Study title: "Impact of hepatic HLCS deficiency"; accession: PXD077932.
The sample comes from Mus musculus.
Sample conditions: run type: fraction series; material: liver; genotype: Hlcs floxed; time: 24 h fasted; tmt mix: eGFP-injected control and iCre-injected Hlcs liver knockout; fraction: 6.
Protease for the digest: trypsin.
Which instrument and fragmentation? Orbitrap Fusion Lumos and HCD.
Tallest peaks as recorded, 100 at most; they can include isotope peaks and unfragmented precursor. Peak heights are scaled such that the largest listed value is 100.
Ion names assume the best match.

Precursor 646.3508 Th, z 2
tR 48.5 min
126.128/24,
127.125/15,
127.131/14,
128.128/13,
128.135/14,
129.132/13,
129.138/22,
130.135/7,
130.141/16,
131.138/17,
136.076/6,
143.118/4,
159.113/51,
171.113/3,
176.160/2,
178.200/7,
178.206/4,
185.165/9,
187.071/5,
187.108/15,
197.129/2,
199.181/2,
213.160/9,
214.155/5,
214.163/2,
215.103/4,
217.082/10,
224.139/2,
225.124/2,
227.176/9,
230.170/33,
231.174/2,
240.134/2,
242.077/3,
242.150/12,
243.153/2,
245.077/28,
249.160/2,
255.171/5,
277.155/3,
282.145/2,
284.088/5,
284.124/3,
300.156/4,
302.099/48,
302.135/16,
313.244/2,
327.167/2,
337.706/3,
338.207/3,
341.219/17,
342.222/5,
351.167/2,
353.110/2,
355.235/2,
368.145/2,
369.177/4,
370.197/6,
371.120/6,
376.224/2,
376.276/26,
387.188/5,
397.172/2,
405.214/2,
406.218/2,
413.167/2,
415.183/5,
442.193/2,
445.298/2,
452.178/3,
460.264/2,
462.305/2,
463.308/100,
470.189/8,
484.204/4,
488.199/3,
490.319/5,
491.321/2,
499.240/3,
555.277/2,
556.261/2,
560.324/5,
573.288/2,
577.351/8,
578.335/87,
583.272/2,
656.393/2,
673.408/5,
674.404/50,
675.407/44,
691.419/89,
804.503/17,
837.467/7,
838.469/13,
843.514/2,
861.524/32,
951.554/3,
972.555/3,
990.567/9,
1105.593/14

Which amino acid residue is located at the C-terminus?
K, that is, lysine.

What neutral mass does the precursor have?
Using (m/z − 1.00728) × 2, the mass is 1290.687 Da.

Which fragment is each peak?
126.128 reporter | 127.125 reporter | 127.131 reporter | 128.128 reporter | 128.135 reporter | 129.132 reporter | 129.138 reporter | 130.135 reporter | 130.141 reporter | 131.138 reporter | 143.118 internal-GL-CO | 159.113 a2 | 171.113 internal-GL | 187.071 internal-EG | 187.108 b2 | 199.181 internal-LL-CO | 215.103 internal-VD | 217.082 internal-DE-CO | 227.176 internal-LL | 230.170 intact tag | 231.174 intact tag isotope | 245.077 internal-DE | 282.145 internal-EGL-H2O | 284.088 internal-DEG-H2O | 284.124 b3-H2O | 300.156 internal-EGL | 302.099 internal-DEG | 302.135 b3 | 376.276 y1 | 413.167 b4-H2O | 415.183 internal-DEGL | 445.298 y2-H2O | 463.308 y2 | 470.189 b5-H2O | 488.199 b5 | 560.324 y3-H2O | 578.335 y3 | 583.272 b6-H2O | 673.408 y4-H2O | 691.419 y4 | 804.503 y5 | 843.514 y6-H2O | 861.524 y6 | 972.555 y7-H2O | 990.567 y7 | 1105.593 y8

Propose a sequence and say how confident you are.
1. SVDEGLLDSK(+229.16) (prob. 0.99)

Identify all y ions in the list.
y1, y2, y3, y4, y5, y6, y7 and y8.

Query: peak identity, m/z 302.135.
m/z 302.135 is assigned as b3, that is, the first 3 residues (SVD), charge 1+.

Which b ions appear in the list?
b2, b3 and b5.